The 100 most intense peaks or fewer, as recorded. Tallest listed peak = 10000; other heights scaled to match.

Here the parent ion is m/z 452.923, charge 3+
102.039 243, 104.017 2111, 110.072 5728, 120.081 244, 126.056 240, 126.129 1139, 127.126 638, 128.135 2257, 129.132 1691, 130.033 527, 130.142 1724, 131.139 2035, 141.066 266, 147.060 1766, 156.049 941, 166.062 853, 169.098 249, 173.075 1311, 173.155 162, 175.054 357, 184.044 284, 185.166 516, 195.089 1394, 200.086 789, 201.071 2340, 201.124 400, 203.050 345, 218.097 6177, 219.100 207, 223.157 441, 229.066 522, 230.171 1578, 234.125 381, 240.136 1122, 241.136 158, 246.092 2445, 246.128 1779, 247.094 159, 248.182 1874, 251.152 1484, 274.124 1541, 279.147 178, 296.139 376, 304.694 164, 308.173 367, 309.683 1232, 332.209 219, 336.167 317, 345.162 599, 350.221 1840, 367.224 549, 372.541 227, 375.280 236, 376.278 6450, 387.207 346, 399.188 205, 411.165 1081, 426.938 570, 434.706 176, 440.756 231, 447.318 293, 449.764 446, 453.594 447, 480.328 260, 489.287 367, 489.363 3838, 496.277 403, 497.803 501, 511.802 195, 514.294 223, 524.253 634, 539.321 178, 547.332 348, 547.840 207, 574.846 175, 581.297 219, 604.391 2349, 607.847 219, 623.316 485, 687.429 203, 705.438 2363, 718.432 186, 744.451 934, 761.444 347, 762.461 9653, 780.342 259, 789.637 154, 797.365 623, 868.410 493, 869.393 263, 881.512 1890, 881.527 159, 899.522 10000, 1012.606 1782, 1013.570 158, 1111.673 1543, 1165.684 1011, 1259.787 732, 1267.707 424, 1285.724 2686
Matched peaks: 899.52 [y6], 762.46 [y5], 376.28 [y1], 218.10 [a2], 110.07 [immonium H], 489.36 [y2], 1285.72 [y9], 246.09 [b2], 705.44 [y4], 604.39 [y3], 128.14 [reporter], 131.14 [reporter], 881.51 [y6-H2O], 350.22 [internal VIH], 1012.61 [y7], 246.13 [internal C[+71.0371]V-CO], 130.14 [reporter], 129.13 [reporter], 230.17 [cleaved tag], 1111.67 [y8], 274.12 [internal C[+71.0371]V], 251.15 [internal IH], 195.09 [internal HG], 126.13 [reporter], 411.17 [internal HGTD], 744.45 [y5-H2O], 127.13 [reporter], 345.16 [b3], 497.80 [y7-H2O 2+], 868.41 [b8], 223.16 [internal IH-CO], 1267.71 [y9-H2O], 296.14 [internal HGT], 308.17 [internal IHG], 547.33 [y8-H2O 2+], 387.21 [internal C[+71.0371]VI], 219.10 [a2 isotope], 687.43 [y4-H2O], 434.71 [b8 2+], 247.09 [b2 isotope]
Potential peptides:
- AC[+71.0371]VIHGTDLK[+229.1629], near certain
Modified residues: propionamide on C2 and a TMT 6/10/11-plex tag on K10
Formula: C56[13C]4H102N15[15N]O17S
Theoretical neutral mass: 1355.7434 Da
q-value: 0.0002
Protein: Sodium/potassium-transporting ATPase subunit alpha-3 (Atp1a3, Q6PIC6)
Protein's organism: Mus musculus
Measured neutral mass: 1355.747 Da

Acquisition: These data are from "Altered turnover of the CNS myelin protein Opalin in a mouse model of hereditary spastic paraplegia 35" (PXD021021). This one is from Mus musculus. Experimental condition: material: brain myelin; mixed conditions: wild type and FA2H knockout at 6, 13 and 17 months. Digested with trypsin. MS instrument: LTQ Orbitrap Velos. The software merged each recognised isotope cluster into one peak at charge 1.